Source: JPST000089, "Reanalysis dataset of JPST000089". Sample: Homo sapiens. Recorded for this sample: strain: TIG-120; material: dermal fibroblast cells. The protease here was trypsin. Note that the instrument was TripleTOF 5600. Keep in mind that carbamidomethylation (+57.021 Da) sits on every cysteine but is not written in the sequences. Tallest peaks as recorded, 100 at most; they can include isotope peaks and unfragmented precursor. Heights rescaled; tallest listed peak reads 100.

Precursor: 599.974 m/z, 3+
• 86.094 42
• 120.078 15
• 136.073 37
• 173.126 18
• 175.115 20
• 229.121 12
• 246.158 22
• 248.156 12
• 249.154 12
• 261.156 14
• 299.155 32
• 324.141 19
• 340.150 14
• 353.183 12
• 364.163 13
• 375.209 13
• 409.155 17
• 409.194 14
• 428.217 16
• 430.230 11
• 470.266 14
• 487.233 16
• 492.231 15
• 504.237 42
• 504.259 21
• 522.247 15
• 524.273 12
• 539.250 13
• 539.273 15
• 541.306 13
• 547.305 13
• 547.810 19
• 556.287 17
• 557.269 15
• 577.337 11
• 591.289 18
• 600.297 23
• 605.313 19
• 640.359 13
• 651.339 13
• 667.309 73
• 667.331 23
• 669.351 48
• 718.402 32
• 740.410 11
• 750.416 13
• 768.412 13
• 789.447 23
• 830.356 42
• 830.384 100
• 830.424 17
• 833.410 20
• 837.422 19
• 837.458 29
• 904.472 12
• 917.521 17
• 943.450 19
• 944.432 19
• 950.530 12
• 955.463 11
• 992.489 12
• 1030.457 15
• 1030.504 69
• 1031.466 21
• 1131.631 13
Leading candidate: QAVQELVSLYYEEAR, firm, 99%
Mods: none
Calculated monoisotopic mass: 1796.8945 Da
Explained intensity: 37%
Backbone bonds with an ion: 8 of 14
Taxon: Homo sapiens
Neutral mass: 1796.900 Da
Residues the ladder does not order: Q1-L6
Annotation: 86.094 imm. L/I, 136.073 imm. Y, 175.115 y1, 246.158 y2, 504.237 y4, 539.250 b5-NH3, 651.339 b6-H2O, 667.309 y5, 669.351 b6, 750.416 b7-H2O, 768.412 b7, 830.356 y6, 837.458 b8-H2O, 943.450 y7, 950.530 b9-H2O, 1030.504 y8